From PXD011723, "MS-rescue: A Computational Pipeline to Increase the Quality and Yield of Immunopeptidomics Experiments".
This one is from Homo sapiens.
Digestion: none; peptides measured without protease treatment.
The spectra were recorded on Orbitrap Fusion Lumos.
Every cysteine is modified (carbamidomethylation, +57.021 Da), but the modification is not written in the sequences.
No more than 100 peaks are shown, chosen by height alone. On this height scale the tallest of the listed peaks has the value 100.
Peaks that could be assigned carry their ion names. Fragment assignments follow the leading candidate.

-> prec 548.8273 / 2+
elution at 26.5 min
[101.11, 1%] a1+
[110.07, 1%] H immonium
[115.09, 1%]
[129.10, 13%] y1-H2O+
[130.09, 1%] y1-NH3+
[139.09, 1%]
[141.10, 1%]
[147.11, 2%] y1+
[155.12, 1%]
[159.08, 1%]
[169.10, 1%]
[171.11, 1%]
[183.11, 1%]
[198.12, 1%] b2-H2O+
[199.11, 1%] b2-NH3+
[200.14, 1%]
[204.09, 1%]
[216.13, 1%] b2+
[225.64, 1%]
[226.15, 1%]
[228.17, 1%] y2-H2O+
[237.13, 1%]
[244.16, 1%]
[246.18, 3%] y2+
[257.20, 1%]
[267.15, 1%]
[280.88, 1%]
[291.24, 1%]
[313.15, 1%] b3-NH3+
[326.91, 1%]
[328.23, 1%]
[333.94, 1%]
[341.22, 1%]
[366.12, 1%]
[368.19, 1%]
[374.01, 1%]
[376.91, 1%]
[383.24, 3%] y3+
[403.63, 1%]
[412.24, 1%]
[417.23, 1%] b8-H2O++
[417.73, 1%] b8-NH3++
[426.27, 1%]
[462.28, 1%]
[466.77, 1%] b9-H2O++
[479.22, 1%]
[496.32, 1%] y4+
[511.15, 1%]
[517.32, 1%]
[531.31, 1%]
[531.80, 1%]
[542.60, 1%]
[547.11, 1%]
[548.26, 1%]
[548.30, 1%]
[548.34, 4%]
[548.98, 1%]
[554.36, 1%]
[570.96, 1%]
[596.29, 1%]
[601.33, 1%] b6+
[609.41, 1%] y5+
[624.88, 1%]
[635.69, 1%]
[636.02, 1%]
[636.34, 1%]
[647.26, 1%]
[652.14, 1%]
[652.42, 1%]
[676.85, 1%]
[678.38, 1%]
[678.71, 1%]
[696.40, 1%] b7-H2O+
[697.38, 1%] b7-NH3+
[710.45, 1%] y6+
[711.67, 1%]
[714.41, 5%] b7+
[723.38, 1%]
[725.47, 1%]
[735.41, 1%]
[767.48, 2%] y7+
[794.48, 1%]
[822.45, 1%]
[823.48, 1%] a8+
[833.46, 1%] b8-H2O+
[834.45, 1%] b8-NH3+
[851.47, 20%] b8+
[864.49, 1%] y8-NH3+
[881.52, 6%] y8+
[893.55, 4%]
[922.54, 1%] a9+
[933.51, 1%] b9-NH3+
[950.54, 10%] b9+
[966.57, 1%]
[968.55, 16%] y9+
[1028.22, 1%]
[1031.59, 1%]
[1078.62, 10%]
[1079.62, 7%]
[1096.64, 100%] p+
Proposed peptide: KSNGTIIHVK
Conf.: 99%
Could also be: n/a
Formula: C48H85N15O14; Theoretical neutral mass: 1095.6400 Da; Matched intensity: 80%; Bond coverage: 9 of 9; Source protein: T-cell-specific surface glycoprotein CD28 (CD28, P10747); Location: 127-136; Order taken from the database: none